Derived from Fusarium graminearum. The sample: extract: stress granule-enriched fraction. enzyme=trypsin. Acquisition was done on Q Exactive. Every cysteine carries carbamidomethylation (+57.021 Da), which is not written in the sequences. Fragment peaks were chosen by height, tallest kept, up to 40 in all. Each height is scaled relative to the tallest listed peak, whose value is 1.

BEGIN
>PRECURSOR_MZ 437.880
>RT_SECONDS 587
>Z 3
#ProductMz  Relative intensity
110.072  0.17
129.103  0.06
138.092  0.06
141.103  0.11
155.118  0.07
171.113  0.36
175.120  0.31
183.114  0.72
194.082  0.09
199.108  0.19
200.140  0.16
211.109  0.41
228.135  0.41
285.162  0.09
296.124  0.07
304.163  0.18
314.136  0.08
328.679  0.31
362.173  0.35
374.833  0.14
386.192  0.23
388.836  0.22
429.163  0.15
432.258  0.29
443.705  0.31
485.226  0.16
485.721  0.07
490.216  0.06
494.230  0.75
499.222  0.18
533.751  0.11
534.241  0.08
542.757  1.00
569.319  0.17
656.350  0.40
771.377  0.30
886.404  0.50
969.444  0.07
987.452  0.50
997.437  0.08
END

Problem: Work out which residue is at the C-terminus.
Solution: Arginine (R).

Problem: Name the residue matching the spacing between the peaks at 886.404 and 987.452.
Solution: Subtraction gives 101.048, which matches the residue mass of threonine (T) (101.048).

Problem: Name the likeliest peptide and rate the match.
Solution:
1. LNPTDDSHKER [0.99]

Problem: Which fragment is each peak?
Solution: y1 175.120, y2 304.163, y3 432.258, y4 569.319, y4 2+ 285.162, y5 656.350, y5 2+ 328.679, y6 771.377, y6 2+ 386.192, y7 886.404, y7 2+ 443.705, y8 987.452, y8 2+ 494.230, y9 2+ 542.757, y9 3+ 362.173, b2 228.135, y8-H2O 969.444, y8-H2O 2+ 485.226, y8-NH3 2+ 485.721, y9-H2O 2+ 533.751, y9-NH3 2+ 534.241, b2-NH3 211.109, a2 200.140, PT-CO internal 171.113, PT internal 199.108, PTD-H2O internal 296.124, PTD internal 314.136, PTDD internal 429.163, immonium H 110.072